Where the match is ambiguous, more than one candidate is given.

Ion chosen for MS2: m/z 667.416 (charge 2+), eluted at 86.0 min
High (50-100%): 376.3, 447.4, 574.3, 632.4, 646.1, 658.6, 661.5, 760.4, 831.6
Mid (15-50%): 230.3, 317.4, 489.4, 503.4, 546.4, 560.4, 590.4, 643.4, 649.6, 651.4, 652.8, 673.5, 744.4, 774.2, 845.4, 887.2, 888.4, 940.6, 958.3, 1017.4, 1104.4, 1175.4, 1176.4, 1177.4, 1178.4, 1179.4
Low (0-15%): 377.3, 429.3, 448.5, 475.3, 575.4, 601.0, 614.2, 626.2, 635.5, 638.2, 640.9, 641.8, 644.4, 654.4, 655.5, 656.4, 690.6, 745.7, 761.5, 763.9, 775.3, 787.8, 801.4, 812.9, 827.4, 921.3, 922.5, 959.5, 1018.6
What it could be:
  (tmt)-SWAVATLK(tmt) (prob. 99%)
Modified residues: a TMT 6/10/11-plex tag on the N-terminus and a TMT 6/10/11-plex tag on K8
Molecular formula: C57[13C]8H106N12[15N]2O15
Intensity explained: 46%
Cleavages seen: 7 of 7
Taxon: Homo sapiens
Precursor neutral mass: 1332.817 Da
Stretches of unproven order: none
Ion assignments: 317.4 is b1 | 376.3 is y1 | 377.3 is y1 iso1 | 475.3 is a2 | 489.4 is y2 | 503.4 is b2 | 546.4 is a3 | 574.3 is b3 | 575.4 is b3 iso1 | 590.4 is y3 | 655.5 is b4-H2O | 658.6 is parent-H2O^2+ | 661.5 is y4 | 673.5 is b4 | 744.4 is b5 | 760.4 is y5 | 761.5 is y5 iso1 | 827.4 is b6-H2O | 831.6 is y6 | 845.4 is b6 | 940.6 is b7-H2O

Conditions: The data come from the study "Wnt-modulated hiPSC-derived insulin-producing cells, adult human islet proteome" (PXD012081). The sample originates from Homo sapiens. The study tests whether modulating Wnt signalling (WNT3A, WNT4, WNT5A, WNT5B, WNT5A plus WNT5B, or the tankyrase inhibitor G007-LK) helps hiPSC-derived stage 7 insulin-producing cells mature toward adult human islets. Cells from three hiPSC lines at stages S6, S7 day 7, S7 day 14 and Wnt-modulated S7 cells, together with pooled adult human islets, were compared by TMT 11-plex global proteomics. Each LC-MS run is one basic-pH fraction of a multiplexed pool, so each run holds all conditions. Experimental condition: run type: fraction series; material: hiPSC-derived pancreatic endocrine cells and adult pancreatic islets (mixed in TMT pool); extract: basic pH reversed-phase peptide fraction. Proteolysis: trypsin. For these measurements the instrument was Orbitrap Fusion and fragmentation was done by CID. Fragment masses are of low resolution, good to about 0.5 m/z.